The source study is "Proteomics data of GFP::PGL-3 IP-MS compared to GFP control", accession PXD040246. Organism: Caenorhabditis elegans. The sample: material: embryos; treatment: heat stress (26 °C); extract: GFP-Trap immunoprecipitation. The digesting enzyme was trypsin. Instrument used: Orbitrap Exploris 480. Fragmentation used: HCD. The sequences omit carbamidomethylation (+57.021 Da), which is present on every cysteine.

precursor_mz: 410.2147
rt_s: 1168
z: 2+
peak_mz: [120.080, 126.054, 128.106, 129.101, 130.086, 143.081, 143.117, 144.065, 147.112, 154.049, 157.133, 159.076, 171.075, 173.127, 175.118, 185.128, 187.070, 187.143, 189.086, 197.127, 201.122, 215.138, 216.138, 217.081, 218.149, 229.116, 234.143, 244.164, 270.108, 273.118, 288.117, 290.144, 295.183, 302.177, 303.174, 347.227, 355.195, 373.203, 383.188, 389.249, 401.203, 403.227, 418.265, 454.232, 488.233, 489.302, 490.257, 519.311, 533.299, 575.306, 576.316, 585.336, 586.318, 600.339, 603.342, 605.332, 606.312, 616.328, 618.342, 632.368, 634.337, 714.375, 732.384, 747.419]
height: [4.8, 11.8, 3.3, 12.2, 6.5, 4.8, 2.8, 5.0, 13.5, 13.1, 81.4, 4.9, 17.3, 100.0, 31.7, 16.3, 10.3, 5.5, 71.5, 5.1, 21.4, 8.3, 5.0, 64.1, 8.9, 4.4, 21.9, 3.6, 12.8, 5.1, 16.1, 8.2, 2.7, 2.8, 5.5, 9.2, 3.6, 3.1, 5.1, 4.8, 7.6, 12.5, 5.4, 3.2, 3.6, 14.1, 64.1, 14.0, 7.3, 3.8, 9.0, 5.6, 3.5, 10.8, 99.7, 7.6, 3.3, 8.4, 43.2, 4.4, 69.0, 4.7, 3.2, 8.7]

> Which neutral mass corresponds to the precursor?
Neutral mass = 2 × (m/z − 1.00728) = 818.415 Da.

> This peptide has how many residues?
7 residues in total.

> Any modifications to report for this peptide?
Negative.

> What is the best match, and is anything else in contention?
SELSIDR
How sure: 0.99

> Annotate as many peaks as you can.
* 175.118 = y1
* 290.144 = y2
* 403.227 = y3
* 490.257 = y4
* 603.342 = y5
* 302.177 = y5^2
* 732.384 = y6
* 217.081 = b2
* 273.118 = y2-NH3
* 585.336 = y5-H2O
* 586.318 = y5-NH3
* 714.375 = y6-H2O
* 189.086 = a2
* 401.203 = p-H2O^2

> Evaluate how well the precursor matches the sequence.
Calculation gives m/z 410.2140, hence an error of +1.8 ppm.

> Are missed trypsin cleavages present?
No missed sites.

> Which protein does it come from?
Gem-associated protein 2 (smi-1, Q9N405), residues 222 to 228.

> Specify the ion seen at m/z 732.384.
Ion y6 is the peak at m/z 732.384: the last 6 residues (ELSIDR), charge 1+.